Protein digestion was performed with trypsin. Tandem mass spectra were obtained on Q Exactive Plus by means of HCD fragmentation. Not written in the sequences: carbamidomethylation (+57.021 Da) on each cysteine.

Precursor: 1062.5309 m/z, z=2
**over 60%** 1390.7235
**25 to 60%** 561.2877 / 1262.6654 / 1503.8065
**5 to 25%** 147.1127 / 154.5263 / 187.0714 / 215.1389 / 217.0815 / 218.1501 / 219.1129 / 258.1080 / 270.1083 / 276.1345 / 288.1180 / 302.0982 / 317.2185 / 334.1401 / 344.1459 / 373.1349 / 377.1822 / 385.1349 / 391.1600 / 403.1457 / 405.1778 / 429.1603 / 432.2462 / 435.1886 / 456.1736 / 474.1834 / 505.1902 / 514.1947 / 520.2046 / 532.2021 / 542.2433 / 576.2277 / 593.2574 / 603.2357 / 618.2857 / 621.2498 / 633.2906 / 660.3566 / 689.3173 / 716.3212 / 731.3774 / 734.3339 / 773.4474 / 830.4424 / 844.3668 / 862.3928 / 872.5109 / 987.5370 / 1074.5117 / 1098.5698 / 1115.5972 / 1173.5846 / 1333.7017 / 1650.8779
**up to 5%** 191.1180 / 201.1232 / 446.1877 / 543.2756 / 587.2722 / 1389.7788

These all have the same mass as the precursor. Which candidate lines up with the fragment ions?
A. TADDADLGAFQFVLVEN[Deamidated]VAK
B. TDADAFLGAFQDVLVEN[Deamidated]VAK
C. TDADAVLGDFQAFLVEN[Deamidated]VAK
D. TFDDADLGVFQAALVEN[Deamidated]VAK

It's B: TDADAFLGAFQDVLVEN[Deamidated]VAK. For the b and y ions, the match counts are 12 for A, 22 for B, 12 for C and 7 for D.

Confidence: 0.99
What each peak is:
ion	m/z
y1+	147.1127
int. DA	187.0714
int. AF-CO	191.1180
y2-NH3+	201.1232
b2+	217.0815
y2+	218.1501
int. AF	219.1129
int. ADA	258.1080
b3-H2O+	270.1083
int. FQ	276.1345
b3+	288.1180
int. DAD	302.0982
y3+	317.2185
int. DAF	334.1401
int. VEN[Deamidated]	344.1459
int. DADA	373.1349
b4-H2O+	385.1349
int. FQD	391.1600
b4+	403.1457
int. ADAF	405.1778
y4+	432.2462
a5+	446.1877
b5-H2O+	456.1736
b5+	474.1834
y5-H2O+	543.2756
y5+	561.2877
a6+	593.2574
b6-H2O+	603.2357
b6+	621.2498
y6+	660.3566
b7-H2O+	716.3212
b7+	734.3339
y7+	773.4474
b9+	862.3928
y8+	872.5109
y9+	987.5370
y10-NH3+	1098.5698
y10+	1115.5972
y11+	1262.6654
y12+	1333.7017
y13+	1390.7235
y14+	1503.8065
y15+	1650.8779